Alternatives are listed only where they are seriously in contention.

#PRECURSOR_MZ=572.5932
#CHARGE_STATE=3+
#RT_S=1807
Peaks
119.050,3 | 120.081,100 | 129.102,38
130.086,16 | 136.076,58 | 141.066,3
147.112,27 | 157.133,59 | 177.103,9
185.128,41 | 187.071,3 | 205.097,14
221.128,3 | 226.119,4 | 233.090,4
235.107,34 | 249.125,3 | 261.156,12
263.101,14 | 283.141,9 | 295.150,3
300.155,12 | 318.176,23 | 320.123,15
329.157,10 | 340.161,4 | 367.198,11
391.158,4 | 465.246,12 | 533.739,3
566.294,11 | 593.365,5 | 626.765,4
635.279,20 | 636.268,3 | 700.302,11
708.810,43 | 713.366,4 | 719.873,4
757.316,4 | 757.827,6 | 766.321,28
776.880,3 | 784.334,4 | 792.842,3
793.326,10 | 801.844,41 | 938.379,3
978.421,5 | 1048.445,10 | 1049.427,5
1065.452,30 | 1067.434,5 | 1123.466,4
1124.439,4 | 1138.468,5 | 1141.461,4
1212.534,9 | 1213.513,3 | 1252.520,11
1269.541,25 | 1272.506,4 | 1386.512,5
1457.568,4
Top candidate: IADFGFSNEFTFGNK plus a sodium ion in place of a proton (+21.982 Da), site not determined (prob. 0.90)
Source protein: Serine/threonine-protein kinase MARK2 (MARK2, Q7KZI7)
Neutral mass: 1714.758 Da
Labelled peaks: {"imm F": 120.081, "y1-H2O": 129.102, "y1-NH3": 130.086, "y1": 147.112, "a2": 157.133, "FG-CO internal": 177.103, "b2": 185.128, "AD internal": 187.071, "FG internal": 205.097, "FT-CO internal": 221.128, "FS internal": 235.107, "FT internal": 249.125, "y2": 261.156, "DF internal": 263.101, "b3": 300.155, "y3": 318.176, "DFG internal": 320.123, "ADFG internal": 391.158, "y4": 465.246, "y5": 566.294, "y11-NH3^2": 626.765, "y11^2": 635.279, "y12-NH3^2": 700.302, "y12^2": 708.810, "y6": 713.366, "y13-H2O^2": 757.316, "y13^2": 766.321, "y14-H2O^2": 792.842, "y14-NH3^2": 793.326, "y14^2": 801.844, "y8": 978.421, "y9-NH3": 1048.445, "y9": 1065.452, "y10": 1212.534, "y11-NH3": 1252.520, "y11": 1269.541}

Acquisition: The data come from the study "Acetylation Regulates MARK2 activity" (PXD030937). The sample was obtained from Homo sapiens. Sample details: strain: 293A; material: immunopurified MARK2 gel band from transfected cells; genotype: MARK2-K82R (kinase inactive) overexpression. The proteins were cleaved with trypsin. Fragmentation: HCD; instrument: Q Exactive HF.